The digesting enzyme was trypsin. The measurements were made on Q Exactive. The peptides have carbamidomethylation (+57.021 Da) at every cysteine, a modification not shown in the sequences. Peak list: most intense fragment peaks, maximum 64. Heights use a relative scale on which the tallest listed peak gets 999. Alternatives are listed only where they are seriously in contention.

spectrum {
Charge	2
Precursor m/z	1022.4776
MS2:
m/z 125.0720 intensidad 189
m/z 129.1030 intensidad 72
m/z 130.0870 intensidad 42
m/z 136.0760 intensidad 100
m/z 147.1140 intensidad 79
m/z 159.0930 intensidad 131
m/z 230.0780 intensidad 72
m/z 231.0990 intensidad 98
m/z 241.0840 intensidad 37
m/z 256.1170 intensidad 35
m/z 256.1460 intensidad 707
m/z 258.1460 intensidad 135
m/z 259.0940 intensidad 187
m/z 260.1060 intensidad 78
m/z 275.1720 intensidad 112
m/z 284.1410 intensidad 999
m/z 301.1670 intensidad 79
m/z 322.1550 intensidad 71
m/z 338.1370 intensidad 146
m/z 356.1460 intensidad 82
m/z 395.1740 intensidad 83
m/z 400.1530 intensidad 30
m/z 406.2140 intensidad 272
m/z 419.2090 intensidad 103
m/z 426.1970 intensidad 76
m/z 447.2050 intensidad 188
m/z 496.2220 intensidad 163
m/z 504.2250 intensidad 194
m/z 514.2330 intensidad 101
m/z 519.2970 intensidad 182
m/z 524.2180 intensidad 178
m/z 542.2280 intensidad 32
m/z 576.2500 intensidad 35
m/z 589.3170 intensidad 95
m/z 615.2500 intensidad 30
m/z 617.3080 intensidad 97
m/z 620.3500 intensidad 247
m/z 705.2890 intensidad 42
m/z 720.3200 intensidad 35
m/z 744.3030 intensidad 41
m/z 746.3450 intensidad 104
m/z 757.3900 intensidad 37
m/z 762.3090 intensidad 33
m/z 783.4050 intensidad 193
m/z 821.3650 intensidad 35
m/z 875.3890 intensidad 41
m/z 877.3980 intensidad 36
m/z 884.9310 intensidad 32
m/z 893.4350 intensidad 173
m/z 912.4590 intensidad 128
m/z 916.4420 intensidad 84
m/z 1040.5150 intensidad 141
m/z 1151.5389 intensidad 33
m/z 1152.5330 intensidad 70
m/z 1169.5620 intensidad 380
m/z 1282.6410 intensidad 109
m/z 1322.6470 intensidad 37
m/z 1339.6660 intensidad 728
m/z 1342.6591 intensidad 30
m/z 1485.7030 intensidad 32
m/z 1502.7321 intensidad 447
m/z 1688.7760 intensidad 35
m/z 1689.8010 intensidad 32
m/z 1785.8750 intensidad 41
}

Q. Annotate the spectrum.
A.
129.1030: y1-H2O
130.0870: y1-NH3
136.0760: immonium Y
147.1140: y1
159.0930: immonium W
231.0990: a2
241.0840: b2-H2O
256.1460: internal PW-CO
258.1460: y2-NH3
259.0940: b2
260.1060: internal MQ
275.1720: y2
284.1410: internal PW
338.1370: b3-H2O
356.1460: b3
406.2140: y3
447.2050: internal PWY
504.2250: internal PWYG
514.2330: a4
519.2970: y4
524.2180: b4-H2O
542.2280: b4
576.2500: internal EPWY
617.3080: internal PWYGI
620.3500: y5
705.2890: b5
744.3030: b6-H2O
762.3090: b6
783.4050: y6
875.3890: b7
884.9310: y14-NH3²⁺
893.4350: y14²⁺
912.4590: y7
1040.5150: y8
1151.5389: y9-H2O
1152.5330: y9-NH3
1169.5620: y9
1282.6410: y10
1322.6470: y11-NH3
1339.6660: y11
1485.7030: y12-NH3
1502.7321: y12
1688.7760: y13
1785.8750: y14

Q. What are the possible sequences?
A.
  EEPWYGIEQEYTLMQK: 99%

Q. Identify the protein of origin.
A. Glutamine synthetase cytosolic isozyme 1-3 (GLN1-3, Q9LVI8), residues 122 to 137.

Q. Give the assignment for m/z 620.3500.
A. That's y5 at m/z 620.3500, in other words the last 5 residues (TLMQK), charge 1+.

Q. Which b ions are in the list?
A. b2, b3, b4, b5, b6 and b7.